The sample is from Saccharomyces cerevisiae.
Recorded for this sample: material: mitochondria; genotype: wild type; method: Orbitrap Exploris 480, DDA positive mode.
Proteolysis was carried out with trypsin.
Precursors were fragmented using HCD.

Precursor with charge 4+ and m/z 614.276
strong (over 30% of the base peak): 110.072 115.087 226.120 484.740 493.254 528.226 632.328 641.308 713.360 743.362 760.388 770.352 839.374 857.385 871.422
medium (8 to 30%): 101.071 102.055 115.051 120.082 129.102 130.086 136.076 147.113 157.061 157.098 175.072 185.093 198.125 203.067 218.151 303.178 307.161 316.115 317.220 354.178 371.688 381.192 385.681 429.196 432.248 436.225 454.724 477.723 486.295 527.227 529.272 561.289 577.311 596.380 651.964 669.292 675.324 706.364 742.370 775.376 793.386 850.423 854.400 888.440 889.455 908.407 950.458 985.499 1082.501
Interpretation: SDLDAHSDTYFNTHHPSPEQR
Estimated confidence: 90%
Modified residues: none; Formula: C104H148N32O38; Monoisotopic mass: 2453.0632 Da; Backbone bonds with an ion: 7 of 20; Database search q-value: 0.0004
Explained peaks: 101.071 = imm Q, 102.055 = imm E, 110.072 = imm H, 120.082 = imm F, 136.076 = imm Y, 175.072 = a2, 203.067 = b2, 303.178 = y2, 529.272 = y4, 675.324 = y11^2, 713.360 = y6, 850.423 = y7, 908.407 = y15^2